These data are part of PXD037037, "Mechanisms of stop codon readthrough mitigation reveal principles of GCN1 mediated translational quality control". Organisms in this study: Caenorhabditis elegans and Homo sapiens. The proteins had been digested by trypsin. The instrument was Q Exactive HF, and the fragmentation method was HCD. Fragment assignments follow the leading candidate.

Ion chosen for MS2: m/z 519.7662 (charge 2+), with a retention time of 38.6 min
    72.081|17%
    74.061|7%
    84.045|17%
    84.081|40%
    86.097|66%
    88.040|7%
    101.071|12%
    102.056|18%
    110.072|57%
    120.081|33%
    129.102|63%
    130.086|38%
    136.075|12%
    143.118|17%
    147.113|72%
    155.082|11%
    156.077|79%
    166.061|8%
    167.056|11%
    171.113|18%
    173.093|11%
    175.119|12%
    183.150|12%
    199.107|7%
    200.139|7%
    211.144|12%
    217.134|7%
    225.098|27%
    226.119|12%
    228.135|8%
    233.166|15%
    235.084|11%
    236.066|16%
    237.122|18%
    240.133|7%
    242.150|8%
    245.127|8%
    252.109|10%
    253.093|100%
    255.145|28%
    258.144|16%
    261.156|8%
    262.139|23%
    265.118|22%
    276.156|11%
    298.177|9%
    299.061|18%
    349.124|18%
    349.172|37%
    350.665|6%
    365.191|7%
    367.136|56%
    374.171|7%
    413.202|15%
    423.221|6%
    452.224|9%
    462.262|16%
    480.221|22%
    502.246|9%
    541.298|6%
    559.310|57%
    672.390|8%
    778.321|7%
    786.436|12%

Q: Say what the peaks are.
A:
imm(K-NH3) 84.081
imm(L/I) 86.097
a1 88.040
imm(H) 110.072
y1-H2O 129.102
y1-NH3 130.086
y1 147.113
int(IP-CO) 183.150
int(NI-CO) 200.139
int(IP) 211.144
a2 225.098
int(NI) 228.135
b2-H2O 235.084
int(HN) 252.109
b2 253.093
y2 262.139
int(PLS) 298.177
b3-H2O 349.124
y3 349.172
int(HNI) 365.191
b3 367.136
int(PLSD) 413.202
a4 452.224
b4 480.221
y5-H2O 541.298
y5 559.310
y6 672.390
y7 786.436

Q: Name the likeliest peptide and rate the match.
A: DHNIPLSDK
Conf.: confident, 99%

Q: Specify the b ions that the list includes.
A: b2, b3 and b4.

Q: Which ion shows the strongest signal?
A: At m/z 253.093 the ion is b2, which denotes the first 2 residues (DH), charge 1+.

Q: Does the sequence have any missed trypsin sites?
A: None were missed.